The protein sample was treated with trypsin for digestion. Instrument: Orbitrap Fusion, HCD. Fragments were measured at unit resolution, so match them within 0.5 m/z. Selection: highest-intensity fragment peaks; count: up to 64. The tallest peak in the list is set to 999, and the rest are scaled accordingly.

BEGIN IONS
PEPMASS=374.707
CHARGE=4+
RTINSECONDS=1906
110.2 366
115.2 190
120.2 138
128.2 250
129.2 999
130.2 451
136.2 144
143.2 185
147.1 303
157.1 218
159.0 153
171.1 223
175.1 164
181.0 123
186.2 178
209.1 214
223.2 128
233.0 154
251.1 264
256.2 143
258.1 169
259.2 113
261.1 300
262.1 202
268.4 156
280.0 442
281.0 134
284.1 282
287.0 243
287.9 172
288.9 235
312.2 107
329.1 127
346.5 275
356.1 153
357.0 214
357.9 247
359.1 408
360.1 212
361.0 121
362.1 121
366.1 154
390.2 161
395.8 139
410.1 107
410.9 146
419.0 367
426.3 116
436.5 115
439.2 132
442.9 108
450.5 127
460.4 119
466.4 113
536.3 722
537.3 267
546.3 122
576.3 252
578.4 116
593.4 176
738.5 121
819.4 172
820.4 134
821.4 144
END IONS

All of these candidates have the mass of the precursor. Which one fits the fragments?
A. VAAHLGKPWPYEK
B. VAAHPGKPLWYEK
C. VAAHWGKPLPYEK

Candidate A: VAAHLGKPWPYEK. b and y ions matched to peaks: 13 for A, 9 for B and 10 for C.

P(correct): 0.99
Explained peaks: 110.2 immonium H, 129.2 y1-H2O, 136.2 immonium Y, 143.2 a2, 147.1 y1, 159.0 immonium W, 171.1 b2, 419.0 y10³⁺, 439.2 y3, 536.3 y4, 537.3 y4 13C, 819.4 y6